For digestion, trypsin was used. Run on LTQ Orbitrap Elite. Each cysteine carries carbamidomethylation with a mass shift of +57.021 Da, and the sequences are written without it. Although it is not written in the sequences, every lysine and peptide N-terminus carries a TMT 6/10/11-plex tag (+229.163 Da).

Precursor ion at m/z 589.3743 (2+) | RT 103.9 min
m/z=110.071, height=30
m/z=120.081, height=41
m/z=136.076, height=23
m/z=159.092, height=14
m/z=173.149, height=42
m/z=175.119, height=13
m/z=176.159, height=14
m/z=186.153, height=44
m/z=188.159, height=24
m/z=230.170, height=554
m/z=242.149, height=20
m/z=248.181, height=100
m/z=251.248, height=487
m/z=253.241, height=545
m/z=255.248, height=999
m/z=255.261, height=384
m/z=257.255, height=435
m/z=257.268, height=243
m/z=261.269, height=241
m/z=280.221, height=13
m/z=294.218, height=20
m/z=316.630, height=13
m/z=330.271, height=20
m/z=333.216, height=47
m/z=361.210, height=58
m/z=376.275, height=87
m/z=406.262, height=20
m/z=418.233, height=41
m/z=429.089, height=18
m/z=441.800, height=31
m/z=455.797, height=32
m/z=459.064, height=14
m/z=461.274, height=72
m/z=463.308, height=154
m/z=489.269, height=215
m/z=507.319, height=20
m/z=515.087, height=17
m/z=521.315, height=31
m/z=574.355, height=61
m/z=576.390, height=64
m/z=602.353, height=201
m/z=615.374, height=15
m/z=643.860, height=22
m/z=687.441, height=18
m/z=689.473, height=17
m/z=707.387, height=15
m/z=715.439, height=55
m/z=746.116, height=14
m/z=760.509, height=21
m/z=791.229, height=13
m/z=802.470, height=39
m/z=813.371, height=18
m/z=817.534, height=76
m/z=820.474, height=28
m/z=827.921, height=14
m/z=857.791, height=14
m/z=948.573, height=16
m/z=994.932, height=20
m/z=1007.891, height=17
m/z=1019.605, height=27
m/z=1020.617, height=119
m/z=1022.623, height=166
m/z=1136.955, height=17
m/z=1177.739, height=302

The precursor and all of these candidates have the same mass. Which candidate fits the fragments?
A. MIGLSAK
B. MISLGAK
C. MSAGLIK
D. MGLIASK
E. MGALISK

Answer: E
b and y ions matched in the spectrum: 4 for A, 4 for B, 4 for C, 8 for D and 12 for E.

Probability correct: 0.99
Peak assignments: y1 at 376.275; y2 at 463.308; y3 at 576.390; y4 at 689.473; y5 at 760.509; y6 at 817.534; b1 at 361.210; b2 at 418.233; b3 at 489.269; b4 at 602.353; b5 at 715.439; b6 at 802.470; a1 at 333.216; a3 at 461.274; a4 at 574.355; a5 at 687.441; parent at 1177.739; intact tag at 230.170